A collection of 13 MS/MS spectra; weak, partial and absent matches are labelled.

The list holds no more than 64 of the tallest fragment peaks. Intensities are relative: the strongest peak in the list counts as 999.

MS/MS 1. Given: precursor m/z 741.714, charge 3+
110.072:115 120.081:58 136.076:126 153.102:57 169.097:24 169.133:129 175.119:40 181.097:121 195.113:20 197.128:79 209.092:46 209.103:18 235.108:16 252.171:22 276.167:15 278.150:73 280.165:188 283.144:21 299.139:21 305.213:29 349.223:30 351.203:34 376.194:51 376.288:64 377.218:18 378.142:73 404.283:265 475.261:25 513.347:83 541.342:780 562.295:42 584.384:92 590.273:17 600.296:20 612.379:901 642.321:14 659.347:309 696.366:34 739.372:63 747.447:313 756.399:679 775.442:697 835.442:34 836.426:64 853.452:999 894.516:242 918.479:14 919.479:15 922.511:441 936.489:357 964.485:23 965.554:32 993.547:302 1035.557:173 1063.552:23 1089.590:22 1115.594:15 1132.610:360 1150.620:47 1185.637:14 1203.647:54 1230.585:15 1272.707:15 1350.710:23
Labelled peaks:
175.119  y1
376.194  y4
475.261  y5
562.295  y6
659.347  y7
756.399  y8
853.452  y9
1230.585  y12
404.283  b1
541.342  b2
612.379  b3
775.442  b4
922.511  b5
993.547  b6
642.321  y7-NH3
739.372  y8-NH3
835.442  y9-H2O
836.426  y9-NH3
936.489  y10-H3PO4
1035.557  y11-H3PO4
1132.610  y12-H3PO4
1203.647  y13-H3PO4
1350.710  y14-H3PO4
1272.707  b9-H3PO4
376.288  a1
513.347  a2
584.384  a3
747.447  a4
894.516  a5
965.554  a6
169.097  int AP
169.133  int PV-CO
195.113  int PP
197.128  int PV
209.103  int HA
235.108  int AY
378.142  int PVT(ph)
110.072  immonium H
120.081  immonium F
136.076  immonium Y
305.213  tag ion
Call: (tmtpro)-VHAYFAPVT(ph)PPPSVGGSR
P(correct): 0.99
Chemical formula: C93[13C]7H153N24[15N]2O29P
Monoisotopic mass: 2222.1210 Da
Neutral mass: 2222.120 Da

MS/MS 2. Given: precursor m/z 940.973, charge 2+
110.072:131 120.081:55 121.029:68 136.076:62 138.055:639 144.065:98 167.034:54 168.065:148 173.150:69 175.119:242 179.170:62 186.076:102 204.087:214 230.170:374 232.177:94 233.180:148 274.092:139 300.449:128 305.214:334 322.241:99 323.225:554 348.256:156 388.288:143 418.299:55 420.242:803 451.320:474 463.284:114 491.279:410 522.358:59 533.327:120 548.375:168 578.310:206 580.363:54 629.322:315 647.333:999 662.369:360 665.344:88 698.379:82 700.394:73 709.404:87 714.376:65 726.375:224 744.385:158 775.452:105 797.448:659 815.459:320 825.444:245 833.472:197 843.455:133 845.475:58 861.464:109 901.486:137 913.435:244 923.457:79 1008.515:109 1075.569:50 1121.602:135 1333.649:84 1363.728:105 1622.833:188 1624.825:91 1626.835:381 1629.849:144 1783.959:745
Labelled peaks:
451.320  y1
580.363  y2
709.404  y3
420.242  b1
533.327  b2
662.369  b3
775.452  b4
1008.515  y6-H3PO4
1121.602  y7-H3PO4
1363.728  y9-H3PO4
305.214  tag ion
Call: (tmtpro)-DIEIS(ph)TEEEK(tmtpro)
P(correct): 0.70
Other candidates: (tmtpro)-DIEIST(ph)EEEK(tmtpro) (confidence 0.30)
The site of the modification is ambiguous.
Neutral mass: 1879.931 Da

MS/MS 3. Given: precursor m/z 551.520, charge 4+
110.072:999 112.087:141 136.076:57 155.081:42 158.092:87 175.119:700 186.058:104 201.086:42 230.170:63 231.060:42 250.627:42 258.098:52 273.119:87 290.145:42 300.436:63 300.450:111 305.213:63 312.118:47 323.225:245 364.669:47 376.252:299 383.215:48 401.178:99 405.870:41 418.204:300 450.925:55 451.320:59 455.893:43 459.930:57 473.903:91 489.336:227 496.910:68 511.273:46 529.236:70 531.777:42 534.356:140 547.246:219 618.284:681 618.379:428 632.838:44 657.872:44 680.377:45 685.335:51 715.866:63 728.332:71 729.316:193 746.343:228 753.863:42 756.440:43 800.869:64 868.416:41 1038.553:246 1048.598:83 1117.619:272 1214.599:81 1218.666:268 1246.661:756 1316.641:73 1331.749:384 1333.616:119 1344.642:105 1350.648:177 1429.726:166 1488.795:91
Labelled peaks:
175.119  y1
290.145  y2
418.204  y3
547.246  y4
618.284  y5
746.343  y6
529.236  y12 3+
376.252  b1
489.336  b2
618.379  b3
1048.598  b6
405.870  b7 3+
1344.642  b8
158.092  y1-NH3
273.119  y2-NH3
401.178  y3-NH3
728.332  y6-H2O
729.316  y6-NH3
364.669  y6-H2O 2+
1350.648  y11-H3PO4
1117.619  b7-H3PO4
1246.661  b8-H3PO4
680.377  b9-H3PO4 2+
1316.641  a8
201.086  int AE
110.072  immonium H
112.087  immonium R-NH3
305.213  tag ion
Call: (tmtpro)-ALEHHRS(ph)EIQAEQDR
P(correct): 0.99
Chemical formula: C82[13C]7H145N28[15N]2O33P
Monoisotopic mass: 2202.0503 Da
Neutral mass: 2202.051 Da

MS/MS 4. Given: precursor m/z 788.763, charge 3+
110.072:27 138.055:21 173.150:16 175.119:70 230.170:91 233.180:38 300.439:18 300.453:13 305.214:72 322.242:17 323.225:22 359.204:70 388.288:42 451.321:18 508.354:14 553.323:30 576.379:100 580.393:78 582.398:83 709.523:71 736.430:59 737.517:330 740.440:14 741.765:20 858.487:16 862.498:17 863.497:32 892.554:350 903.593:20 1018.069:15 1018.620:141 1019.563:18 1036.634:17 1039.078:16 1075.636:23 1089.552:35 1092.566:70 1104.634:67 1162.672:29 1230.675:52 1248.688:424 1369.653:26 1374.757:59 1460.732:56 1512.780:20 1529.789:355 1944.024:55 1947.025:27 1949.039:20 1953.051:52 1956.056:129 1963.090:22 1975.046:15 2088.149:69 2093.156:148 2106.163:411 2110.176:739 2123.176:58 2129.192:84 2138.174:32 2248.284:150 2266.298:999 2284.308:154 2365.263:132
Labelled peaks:
175.119  y1
359.204  y3
892.554  y5
1104.634  y7
1248.688  y9
737.517  b1
1230.675  y9-H2O
1529.789  y12-H3PO4
903.593  b3-H3PO4
1018.620  b4-H3PO4
1075.636  b5-H3PO4
1162.672  b6-H3PO4
1374.757  b8-H3PO4
709.523  a1
305.214  tag ion
Call: (tmtpro)-K(tmtpro)PS(ph)DGSPDTK(tmtpro)PSR
P(correct): 0.90
Other candidates: (tmtpro)-K(tmtpro)PSDGS(ph)PDTK(tmtpro)PSR (confidence 0.05)
The site of the modification is ambiguous.
Chemical formula: C80[13C]21H170N21[15N]6O34P
Monoisotopic mass: 2363.2668 Da
Neutral mass: 2363.267 Da

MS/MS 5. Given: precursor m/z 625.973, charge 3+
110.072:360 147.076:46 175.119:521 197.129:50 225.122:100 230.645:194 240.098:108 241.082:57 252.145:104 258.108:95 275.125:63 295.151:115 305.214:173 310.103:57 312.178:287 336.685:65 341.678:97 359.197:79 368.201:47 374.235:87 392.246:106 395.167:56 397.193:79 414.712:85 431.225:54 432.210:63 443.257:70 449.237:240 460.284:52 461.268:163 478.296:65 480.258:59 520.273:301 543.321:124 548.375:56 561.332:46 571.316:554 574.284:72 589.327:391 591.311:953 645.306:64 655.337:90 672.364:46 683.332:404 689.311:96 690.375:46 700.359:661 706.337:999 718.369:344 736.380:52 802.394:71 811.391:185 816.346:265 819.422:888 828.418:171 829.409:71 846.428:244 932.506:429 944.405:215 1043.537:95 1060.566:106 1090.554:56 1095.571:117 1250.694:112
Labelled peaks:
175.119  y1
312.178  y2
449.237  y3
225.122  y3 2+
520.273  y4
591.311  y5
706.337  y6
819.422  y7
932.506  y8
1060.566  y9
392.246  b1
816.346  b4
944.405  b5
295.151  y2-NH3
431.225  y3-H2O
432.210  y3-NH3
574.284  y5-NH3
689.311  y6-NH3
802.394  y7-NH3
1043.537  y9-NH3
461.268  b2-H3PO4
589.327  b3-H3PO4
718.369  b4-H3PO4
846.428  b5-H3PO4
240.098  int QE-H2O
258.108  int QE
275.125  int HH
395.167  int DAAH
110.072  immonium H
305.214  tag ion
Call: (tmtpro)-SS(ph)QEQLLDAAHHR
P(correct): 0.95
Chemical formula: C69[13C]7H124N23[15N]2O28P
Monoisotopic mass: 1874.8961 Da
Neutral mass: 1874.897 Da

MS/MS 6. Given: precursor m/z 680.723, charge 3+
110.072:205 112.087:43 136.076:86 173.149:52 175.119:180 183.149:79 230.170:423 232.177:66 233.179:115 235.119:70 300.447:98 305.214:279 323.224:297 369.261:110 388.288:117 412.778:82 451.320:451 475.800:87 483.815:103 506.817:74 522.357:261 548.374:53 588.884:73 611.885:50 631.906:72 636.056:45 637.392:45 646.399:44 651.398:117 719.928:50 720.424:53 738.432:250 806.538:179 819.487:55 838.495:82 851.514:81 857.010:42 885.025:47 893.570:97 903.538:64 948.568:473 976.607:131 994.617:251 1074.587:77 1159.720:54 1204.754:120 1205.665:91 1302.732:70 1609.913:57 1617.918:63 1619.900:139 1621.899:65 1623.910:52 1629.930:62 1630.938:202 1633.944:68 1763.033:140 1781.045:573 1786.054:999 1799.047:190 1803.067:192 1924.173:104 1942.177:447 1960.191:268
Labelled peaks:
451.320  y1
522.357  y2
651.398  y3
738.432  y4
851.514  y5
948.568  y6
369.261  b1 2+
412.778  b2 2+
1302.732  b6
720.424  y4-H2O
1205.665  y9-H3PO4
806.538  b2-H2O
893.570  b3-H2O
994.617  b4-H3PO4
1074.587  b4-H2O
1204.754  b6-H3PO4
646.399  b7-H3PO4 2+
305.214  tag ion
Call: (tmtpro)-K(tmtpro)SST(ph)PLSEAK(tmtpro)
P(correct): 0.65
Other candidates: (tmtpro)-K(tmtpro)SS(ph)TPLSEAK(tmtpro) (confidence 0.25); (tmtpro)-K(tmtpro)S(ph)STPLSEAK(tmtpro) (confidence 0.05)
The site of the modification is ambiguous.
Neutral mass: 2039.147 Da

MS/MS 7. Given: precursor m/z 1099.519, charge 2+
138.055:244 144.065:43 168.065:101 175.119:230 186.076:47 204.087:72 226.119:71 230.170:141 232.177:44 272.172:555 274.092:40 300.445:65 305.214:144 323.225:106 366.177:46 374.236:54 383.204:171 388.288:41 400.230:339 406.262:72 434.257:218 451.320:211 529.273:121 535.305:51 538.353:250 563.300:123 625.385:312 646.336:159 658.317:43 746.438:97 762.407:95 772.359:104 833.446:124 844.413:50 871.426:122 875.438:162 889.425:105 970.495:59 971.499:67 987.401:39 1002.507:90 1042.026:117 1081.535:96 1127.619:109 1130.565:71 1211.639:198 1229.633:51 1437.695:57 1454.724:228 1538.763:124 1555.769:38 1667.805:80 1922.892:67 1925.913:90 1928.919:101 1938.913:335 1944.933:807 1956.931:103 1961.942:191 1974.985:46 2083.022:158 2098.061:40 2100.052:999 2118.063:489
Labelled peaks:
175.119  y1
400.230  y3
529.273  y4
658.317  y5
772.359  y6
871.426  y7
970.495  y8
1211.639  y10
1454.724  y12
434.257  b1
563.300  b2
987.401  b5
383.204  y3-NH3
1081.535  y9-NH3
1437.695  y12-NH3
646.336  b3-H3PO4
889.425  b5-H3PO4
1002.507  b6-H3PO4
1130.565  b7-H3PO4
1229.633  b8-H3PO4
406.262  a1
535.305  a2
305.214  tag ion
971.499  y8 13C
Call: (tmtpro)-EET(ph)NEIQVVNEEPQR
P(correct): 0.98
Chemical formula: C82[13C]7H146N23[15N]2O37P
Monoisotopic mass: 2197.0225 Da
Neutral mass: 2197.023 Da

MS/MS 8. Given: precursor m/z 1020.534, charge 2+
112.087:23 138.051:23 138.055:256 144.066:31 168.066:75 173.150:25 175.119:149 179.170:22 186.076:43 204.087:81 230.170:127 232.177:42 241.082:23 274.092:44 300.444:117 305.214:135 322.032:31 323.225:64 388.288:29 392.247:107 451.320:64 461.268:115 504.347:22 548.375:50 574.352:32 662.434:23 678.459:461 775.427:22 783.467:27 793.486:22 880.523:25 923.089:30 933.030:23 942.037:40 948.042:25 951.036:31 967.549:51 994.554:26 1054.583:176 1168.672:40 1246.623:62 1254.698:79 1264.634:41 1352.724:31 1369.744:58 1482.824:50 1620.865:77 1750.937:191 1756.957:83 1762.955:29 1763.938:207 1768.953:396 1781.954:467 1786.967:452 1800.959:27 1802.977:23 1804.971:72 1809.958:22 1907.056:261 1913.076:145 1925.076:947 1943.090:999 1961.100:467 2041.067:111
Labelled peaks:
175.119  y1
678.459  y3
793.486  y4
880.523  y5
967.549  y6
1054.583  y7
1254.698  y9
392.247  b1
461.268  b2-H3PO4
574.352  b3-H3PO4
775.427  b5-H3PO4
1264.634  b10-H3PO4
112.087  immonium R-NH3
305.214  tag ion
Call: (tmtpro)-SS(ph)LNSISSSDAK(tmtpro)R
P(correct): 0.95
Chemical formula: C69[13C]14H145N20[15N]4O32P
Monoisotopic mass: 2039.0545 Da
Neutral mass: 2039.053 Da

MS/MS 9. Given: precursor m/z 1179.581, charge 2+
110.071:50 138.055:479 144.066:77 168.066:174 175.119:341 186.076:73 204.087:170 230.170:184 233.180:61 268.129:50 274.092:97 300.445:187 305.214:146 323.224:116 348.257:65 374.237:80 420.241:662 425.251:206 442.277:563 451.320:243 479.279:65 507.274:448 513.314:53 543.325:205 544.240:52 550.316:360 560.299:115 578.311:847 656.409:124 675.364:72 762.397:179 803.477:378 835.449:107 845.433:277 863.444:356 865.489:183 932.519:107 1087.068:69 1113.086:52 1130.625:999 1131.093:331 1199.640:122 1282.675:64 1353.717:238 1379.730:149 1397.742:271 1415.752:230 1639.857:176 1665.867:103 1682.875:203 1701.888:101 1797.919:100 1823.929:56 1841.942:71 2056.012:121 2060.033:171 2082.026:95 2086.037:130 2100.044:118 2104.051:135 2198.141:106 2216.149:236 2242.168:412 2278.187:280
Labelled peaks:
175.119  y1
442.277  y4
543.325  y5
656.409  y6
803.477  y7
932.519  y8
1130.625  y10
420.241  b1
507.274  b2
578.311  b3
675.364  b4
762.397  b5
863.444  b6
425.251  y4-NH3
1199.640  y11-H3PO4
1397.742  y13-H3PO4
1682.875  y16-H3PO4
560.299  b3-H2O
845.433  b6-H2O
479.279  a2
550.316  a3
835.449  a6
305.214  tag ion
Call: (tmtpro)-DSAPSTPTS(ph)PTEFLTPGLR
P(correct): 0.95
Chemical formula: C94[13C]7H162N23[15N]2O37P
Monoisotopic mass: 2357.1477 Da
Neutral mass: 2357.147 Da

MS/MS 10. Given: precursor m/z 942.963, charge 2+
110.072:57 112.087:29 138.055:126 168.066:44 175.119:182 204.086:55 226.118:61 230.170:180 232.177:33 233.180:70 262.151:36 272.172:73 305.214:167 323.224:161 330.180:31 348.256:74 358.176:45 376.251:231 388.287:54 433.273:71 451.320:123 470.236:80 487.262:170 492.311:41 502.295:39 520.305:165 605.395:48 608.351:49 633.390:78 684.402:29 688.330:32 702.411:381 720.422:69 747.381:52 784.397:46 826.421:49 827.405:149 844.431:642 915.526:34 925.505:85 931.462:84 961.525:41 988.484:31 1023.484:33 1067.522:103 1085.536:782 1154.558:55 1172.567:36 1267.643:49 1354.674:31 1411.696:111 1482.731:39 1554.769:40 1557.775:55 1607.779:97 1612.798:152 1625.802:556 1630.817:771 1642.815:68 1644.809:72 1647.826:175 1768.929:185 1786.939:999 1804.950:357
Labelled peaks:
175.119  y1
262.151  y2
487.262  y4
747.381  y6
844.431  y7
931.462  y8
988.484  y9
1085.536  y10
376.251  b1
433.273  b2
520.305  b3
633.390  b4
470.236  y4-NH3
826.421  y7-H2O
827.405  y7-NH3
1067.522  y10-H2O
1154.558  y11-H3PO4
1267.643  y12-H3PO4
1354.674  y13-H3PO4
1411.696  y14-H3PO4
502.295  b3-H2O
702.411  b5-H3PO4
1023.484  b8-H2O
348.256  a1
492.311  a3
605.395  a4
226.118  int PQ
358.176  int PPY
112.087  immonium R-NH3
305.214  tag ion
Call: (tmtpro)-AGSIS(ph)PGSPPYPQSR
P(correct): 0.99
Chemical formula: C73[13C]7H127N20[15N]2O28P
Monoisotopic mass: 1883.9103 Da
Neutral mass: 1883.911 Da

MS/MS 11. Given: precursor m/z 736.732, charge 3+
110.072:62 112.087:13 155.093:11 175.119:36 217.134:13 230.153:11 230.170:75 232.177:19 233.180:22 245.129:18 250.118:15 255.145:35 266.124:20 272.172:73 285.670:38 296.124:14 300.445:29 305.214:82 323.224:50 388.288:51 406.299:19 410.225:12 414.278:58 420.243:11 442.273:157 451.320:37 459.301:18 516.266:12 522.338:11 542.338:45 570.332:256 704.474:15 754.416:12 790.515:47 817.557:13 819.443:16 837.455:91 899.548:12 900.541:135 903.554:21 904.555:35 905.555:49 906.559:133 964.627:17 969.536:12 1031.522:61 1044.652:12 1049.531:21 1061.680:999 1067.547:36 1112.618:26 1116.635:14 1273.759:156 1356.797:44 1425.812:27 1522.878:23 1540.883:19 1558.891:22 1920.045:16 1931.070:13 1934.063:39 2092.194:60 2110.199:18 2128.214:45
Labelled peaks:
175.119  y1
272.172  y2
704.474  y3
817.557  y4
964.627  y5
1061.680  y6
1273.759  y8
442.273  b1
570.332  b2
285.670  b2 2+
754.416  b4
255.145  y2-NH3
1044.652  y6-NH3
1356.797  y9-H3PO4
1540.883  y11-H3PO4
837.455  b5-H3PO4
1049.531  b7-H3PO4
414.278  a1
542.338  a2
217.134  int PF-CO
245.129  int PF
790.515  int PFLK(tmtpro)
110.072  immonium H
112.087  immonium R-NH3
305.214  tag ion
Call: (tmtpro)-HQPST(ph)PDPFLK(tmtpro)PR
P(correct): 0.99
Chemical formula: C85[13C]14H157N22[15N]4O28P
Monoisotopic mass: 2207.1749 Da
Neutral mass: 2207.174 Da

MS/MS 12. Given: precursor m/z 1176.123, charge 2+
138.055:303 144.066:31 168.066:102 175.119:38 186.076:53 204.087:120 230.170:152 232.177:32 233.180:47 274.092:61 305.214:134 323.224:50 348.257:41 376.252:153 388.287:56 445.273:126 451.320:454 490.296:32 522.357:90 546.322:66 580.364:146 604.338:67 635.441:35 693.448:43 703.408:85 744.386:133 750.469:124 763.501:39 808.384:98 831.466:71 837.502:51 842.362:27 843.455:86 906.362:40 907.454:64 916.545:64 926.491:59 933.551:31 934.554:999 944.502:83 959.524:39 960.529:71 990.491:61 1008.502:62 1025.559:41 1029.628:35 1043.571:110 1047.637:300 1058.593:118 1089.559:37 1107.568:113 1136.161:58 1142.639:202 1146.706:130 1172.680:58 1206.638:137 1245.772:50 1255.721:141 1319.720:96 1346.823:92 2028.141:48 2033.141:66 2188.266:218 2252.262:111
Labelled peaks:
451.320  y1
580.364  y2
693.448  y3
750.469  y4
837.502  y5
934.554  y6
1047.637  y7
1146.706  y8
1245.772  y9
1346.823  y10
376.252  b1
906.362  b5
916.545  y6-H2O
1029.628  y7-H2O
445.273  b2-H3PO4
546.322  b3-H3PO4
808.384  b5-H3PO4
842.362  b5-CH4SO
907.454  b6-H3PO4
1008.502  b7-H3PO4
1107.568  b8-H3PO4
1206.638  b9-H3PO4
1319.720  b10-H3PO4
348.257  a1
305.214  tag ion
Call: (tmtpro)-AS(ph)TM(ox)DVTVVLPSGLEK(tmtpro)
P(correct): 0.90
Other candidates: (tmtpro)-AST(ph)M(ox)DVTVVLPSGLEK(tmtpro) (confidence 0.10)
The site of the modification is ambiguous.
Chemical formula: C87[13C]14H174N19[15N]4O35PS
Monoisotopic mass: 2350.2352 Da
Neutral mass: 2350.231 Da

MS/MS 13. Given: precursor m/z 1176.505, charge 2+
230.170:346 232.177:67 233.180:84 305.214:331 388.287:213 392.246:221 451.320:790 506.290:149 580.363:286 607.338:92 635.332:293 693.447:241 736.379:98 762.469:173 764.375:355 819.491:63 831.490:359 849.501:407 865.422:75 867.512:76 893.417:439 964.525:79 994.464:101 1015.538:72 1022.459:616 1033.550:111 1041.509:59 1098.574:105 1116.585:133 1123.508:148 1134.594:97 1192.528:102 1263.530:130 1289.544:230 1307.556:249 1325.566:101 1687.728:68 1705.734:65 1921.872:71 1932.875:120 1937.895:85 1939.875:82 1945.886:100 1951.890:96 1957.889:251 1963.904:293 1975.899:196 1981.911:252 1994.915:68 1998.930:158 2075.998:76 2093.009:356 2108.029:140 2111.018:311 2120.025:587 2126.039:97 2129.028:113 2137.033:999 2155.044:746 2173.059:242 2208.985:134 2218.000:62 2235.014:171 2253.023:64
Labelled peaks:
451.320  y1
580.363  y2
693.447  y3
392.246  b1
506.290  b2
635.332  b3
764.375  b4
893.417  b5
1022.459  b6
1123.508  b7
762.469  y4-H3PO4
849.501  y5-H3PO4
964.525  y6-H3PO4
1192.528  b8-H3PO4
1307.556  b9-H3PO4
607.338  a3
736.379  a4
865.422  a5
994.464  a6
305.214  tag ion
Call: (tmtpro)-SNEEEETS(ph)DSS(ph)LEK(tmtpro)
P(correct): 0.95
Chemical formula: C77[13C]14H150N18[15N]4O45P2
Monoisotopic mass: 2350.9952 Da
Neutral mass: 2350.995 Da

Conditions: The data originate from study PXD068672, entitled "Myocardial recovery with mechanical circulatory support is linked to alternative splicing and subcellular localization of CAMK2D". Organism of origin: Homo sapiens. Proteolysis was carried out with trypsin. Acquisition was done on Q Exactive HF-X. Fragments with a clear isotope pattern were recalculated as singly charged ions.